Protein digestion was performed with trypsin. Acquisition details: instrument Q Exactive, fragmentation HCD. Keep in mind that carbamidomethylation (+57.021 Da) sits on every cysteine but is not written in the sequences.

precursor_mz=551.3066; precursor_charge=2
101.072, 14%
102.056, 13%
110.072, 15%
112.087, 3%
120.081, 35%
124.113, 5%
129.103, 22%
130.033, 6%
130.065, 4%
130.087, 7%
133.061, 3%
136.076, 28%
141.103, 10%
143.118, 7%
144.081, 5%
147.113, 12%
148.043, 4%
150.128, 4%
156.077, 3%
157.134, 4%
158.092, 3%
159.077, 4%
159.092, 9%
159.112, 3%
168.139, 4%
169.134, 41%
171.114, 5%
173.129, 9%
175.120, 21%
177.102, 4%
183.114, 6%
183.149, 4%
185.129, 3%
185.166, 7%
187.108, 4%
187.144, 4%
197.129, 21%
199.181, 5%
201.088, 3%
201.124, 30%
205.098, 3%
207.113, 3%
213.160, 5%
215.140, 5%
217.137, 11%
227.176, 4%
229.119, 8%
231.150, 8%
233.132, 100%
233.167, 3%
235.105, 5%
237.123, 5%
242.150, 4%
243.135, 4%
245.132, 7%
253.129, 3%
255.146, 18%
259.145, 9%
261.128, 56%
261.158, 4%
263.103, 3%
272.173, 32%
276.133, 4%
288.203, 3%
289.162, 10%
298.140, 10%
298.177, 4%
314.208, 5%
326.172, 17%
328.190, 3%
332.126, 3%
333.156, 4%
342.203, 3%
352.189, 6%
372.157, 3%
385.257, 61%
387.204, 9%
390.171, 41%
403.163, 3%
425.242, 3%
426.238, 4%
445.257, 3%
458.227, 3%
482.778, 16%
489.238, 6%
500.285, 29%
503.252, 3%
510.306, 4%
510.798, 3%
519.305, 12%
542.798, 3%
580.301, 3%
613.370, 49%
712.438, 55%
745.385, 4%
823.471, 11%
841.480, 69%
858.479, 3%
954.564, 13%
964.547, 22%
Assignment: M[Oxidation]LEILDVPR
Match confidence: confident
Modifications: oxidation on M1
Calculated mass: 1100.5900 Da
Mass error: +7.9 ppm
Intensity explained: 42%
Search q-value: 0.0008
Observed mass: 1100.599 Da
Stretches of unproven order: L5-V7
Assignments:
233.132 → a2
841.480 → y7
261.128 → b2
712.438 → y6
390.171 → b3
272.173 → y2
175.120 → y1
197.129 → b2-CH4SO
255.146 → y2-NH3
326.172 → b3-CH4SO
102.056 → E immonium
954.564 → y8
519.305 → precursor-CH4SO++
823.471 → y7-H2O
328.190 → internal-LDV
425.242 → internal-LDVP
503.252 → b4
342.203 → internal-ILD
158.092 → y1-NH3
372.157 → b3-H2O
112.087 → R-NH3 immonium